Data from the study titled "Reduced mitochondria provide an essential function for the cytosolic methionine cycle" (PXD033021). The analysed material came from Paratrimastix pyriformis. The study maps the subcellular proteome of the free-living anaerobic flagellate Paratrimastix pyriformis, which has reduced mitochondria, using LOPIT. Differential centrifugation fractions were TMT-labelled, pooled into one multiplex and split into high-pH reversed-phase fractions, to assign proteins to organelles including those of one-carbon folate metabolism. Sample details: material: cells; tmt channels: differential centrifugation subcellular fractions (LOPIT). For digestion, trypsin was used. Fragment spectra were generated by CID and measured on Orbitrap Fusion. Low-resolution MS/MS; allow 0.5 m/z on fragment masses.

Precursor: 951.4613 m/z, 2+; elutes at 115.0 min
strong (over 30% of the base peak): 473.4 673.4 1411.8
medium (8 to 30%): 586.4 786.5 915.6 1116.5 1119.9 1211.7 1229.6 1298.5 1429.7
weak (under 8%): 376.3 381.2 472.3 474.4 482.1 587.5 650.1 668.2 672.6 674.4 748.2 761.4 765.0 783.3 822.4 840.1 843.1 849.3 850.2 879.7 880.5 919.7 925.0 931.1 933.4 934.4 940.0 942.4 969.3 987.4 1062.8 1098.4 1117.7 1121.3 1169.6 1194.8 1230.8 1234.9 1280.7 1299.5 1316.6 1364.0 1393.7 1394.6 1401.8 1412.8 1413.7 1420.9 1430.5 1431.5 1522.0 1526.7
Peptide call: C(cam)GYTGEDGFEISIPK(tmt) [0.99]
Modified residues: carbamidomethylation on C1 and a TMT 6/10/11-plex tag on K15
Chemical formula: C81[13C]4H129N18[15N]O28S
Calculated mass: 1900.9080 Da
Precursor mass error: +0.0 ppm
Share of listed intensity explained: 85%
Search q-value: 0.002
Neutral mass: 1900.908 Da
Peak labels: 376.3 (y1); 381.2 (b3); 473.4 (y2); 474.4 (y2 isotope); 586.4 (y3); 587.5 (y3 isotope); 673.4 (y4); 674.4 (y4 isotope); 783.3 (b7); 786.5 (y5); 915.6 (y6); 969.3 (b9-H2O); 987.4 (b9); 1062.8 (y7); 1098.4 (b10-H2O); 1116.5 (b10); 1119.9 (y8); 1211.7 (b11-H2O); 1229.6 (b11); 1230.8 (b11 isotope); 1234.9 (y9); 1298.5 (b12-H2O); 1299.5 (b12-H2O isotope); 1316.6 (b12); 1411.8 (b13-H2O); 1412.8 (b13-H2O isotope); 1420.9 (y11); 1429.7 (b13); 1430.5 (b13 isotope); 1522.0 (y12)